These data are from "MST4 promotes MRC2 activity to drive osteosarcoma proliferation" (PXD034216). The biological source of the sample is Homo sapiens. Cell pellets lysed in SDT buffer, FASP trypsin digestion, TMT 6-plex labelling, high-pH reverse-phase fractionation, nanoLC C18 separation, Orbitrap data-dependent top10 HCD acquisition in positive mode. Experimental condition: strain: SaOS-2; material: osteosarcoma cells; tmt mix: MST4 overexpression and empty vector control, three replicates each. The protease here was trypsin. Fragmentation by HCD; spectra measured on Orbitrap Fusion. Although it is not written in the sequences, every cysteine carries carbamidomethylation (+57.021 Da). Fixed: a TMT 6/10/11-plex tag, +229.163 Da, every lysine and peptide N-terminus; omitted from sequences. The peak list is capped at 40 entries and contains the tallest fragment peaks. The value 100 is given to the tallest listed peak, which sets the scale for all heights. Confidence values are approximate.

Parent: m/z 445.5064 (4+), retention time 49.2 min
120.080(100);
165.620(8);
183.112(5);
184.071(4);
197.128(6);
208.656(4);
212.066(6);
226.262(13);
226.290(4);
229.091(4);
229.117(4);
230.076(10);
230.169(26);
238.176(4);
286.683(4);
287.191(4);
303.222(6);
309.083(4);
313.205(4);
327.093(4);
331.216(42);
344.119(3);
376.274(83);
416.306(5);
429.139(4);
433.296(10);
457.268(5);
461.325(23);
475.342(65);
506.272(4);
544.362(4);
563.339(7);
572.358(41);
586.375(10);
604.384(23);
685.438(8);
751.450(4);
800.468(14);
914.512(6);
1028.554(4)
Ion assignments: 376.274 -> y1 +K, 475.342 -> y2 +V, 238.176 -> y2++, 604.384 -> y3 +E, 751.450 -> y4 +F, 331.216 -> b1 +T, 572.358 -> b3 +LQ, 685.438 -> b4 +L, 800.468 -> b5 +D, 914.512 -> b6 +N, 1028.554 -> b7 +N, 586.375 -> y3-H2O, 303.222 -> a1, 416.306 -> a2, 544.362 -> a3, 229.091 -> int. NN, 229.117 -> int. LD, 230.076 -> int. DN, 344.119 -> int. DNN, 120.080 -> imm(F), 230.169 -> cleaved tag
Proposed sequence: TLQLDNNFEVK
ID confidence: very high
Mods: only the fixed ones | Molecular formula: C74[13C]8H133N17[15N]2O24 | Calculated mass: 1777.9980 Da | Share of listed intensity explained: 79% | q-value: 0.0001 | From protein: Pre-mRNA-processing factor 19 (PRPF19, Q9UMS4) | Protein positions: 429-439